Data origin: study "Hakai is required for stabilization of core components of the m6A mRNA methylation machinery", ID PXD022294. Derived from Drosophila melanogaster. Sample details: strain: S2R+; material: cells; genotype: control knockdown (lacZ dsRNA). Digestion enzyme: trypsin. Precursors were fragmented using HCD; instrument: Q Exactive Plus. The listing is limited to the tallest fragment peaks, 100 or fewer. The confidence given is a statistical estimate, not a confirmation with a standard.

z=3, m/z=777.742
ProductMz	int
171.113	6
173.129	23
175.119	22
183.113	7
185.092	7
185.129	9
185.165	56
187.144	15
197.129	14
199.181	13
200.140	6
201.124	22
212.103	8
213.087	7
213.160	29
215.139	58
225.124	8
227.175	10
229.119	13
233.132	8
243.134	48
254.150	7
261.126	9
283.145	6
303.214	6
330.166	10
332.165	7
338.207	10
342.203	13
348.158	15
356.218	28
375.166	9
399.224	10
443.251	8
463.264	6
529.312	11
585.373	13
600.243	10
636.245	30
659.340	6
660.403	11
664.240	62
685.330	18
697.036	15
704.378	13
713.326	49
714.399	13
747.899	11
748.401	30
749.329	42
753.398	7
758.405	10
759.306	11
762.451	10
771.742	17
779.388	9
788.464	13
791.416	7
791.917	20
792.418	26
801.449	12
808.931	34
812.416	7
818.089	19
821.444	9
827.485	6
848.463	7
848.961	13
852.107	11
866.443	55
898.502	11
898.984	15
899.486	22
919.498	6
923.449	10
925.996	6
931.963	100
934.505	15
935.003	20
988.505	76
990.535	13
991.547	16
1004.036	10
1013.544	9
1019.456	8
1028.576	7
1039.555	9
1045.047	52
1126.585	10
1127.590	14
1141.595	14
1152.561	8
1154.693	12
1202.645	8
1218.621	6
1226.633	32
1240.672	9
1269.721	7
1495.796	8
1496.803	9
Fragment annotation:
y1 175.12
y6 660.40
y7 788.46
y8(2+) 463.26
y13(2+) 758.41
y14(2+) 808.93
y15(2+) 866.44
y16(2+) 931.96
y17(2+) 988.51
y17(3+) 659.34
y18(2+) 1045.05
y18(3+) 697.04
b2 243.13
b3 356.22
y16-NH3(2+) 923.45
b2-H2O 225.12
b3-H2O 338.21
a2 215.14
precursor-H2O(3+) 771.74
Plausible peptides: {"ELLLMDTTFRDAHQSLLATR": 0.99}
Modified residues: none
Calculated monoisotopic mass: 2330.2053 Da
From protein: Pyruvate carboxylase (Pcb, Q0E9E2)
Neutral mass: 2330.204 Da